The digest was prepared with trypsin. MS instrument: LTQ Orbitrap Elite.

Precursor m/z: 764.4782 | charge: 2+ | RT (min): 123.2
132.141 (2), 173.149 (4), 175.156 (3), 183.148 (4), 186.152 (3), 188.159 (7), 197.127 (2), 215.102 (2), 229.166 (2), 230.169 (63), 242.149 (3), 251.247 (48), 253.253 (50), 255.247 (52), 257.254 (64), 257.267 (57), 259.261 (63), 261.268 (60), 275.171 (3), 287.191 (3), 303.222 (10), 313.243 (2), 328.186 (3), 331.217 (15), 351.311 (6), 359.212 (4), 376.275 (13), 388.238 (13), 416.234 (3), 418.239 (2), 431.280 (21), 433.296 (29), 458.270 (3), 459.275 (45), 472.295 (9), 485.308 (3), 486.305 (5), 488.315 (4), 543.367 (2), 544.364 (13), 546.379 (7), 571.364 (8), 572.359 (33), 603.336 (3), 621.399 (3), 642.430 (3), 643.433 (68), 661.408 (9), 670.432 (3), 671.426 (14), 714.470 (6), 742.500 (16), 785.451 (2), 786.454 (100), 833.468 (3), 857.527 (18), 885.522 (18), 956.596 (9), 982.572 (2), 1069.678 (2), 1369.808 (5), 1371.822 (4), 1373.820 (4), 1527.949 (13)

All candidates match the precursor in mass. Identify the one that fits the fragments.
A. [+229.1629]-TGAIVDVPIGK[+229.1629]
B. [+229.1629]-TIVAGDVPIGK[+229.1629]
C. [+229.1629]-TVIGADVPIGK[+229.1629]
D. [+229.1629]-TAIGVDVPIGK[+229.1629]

Choice A, [+229.1629]-TGAIVDVPIGK[+229.1629].

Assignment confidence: near certain, 99%
Fragment matches: 197.127 (internal-VP) | 215.102 (internal-VD) | 230.169 (whole tag) | 242.149 (internal-GAI) | 303.222 (a1) | 328.186 (internal-IVD) | 331.217 (b1) | 376.275 (y1) | 388.238 (b2) | 431.280 (a3) | 433.296 (y2) | 459.275 (b3) | 544.364 (a4) | 546.379 (y3) | 572.359 (b4) | 643.433 (y4) | 671.426 (b5) | 742.500 (y5) | 786.454 (b6) | 857.527 (y6) | 885.522 (b7) | 956.596 (y7) | 982.572 (b8) | 1069.678 (y8) | 1527.949 (p)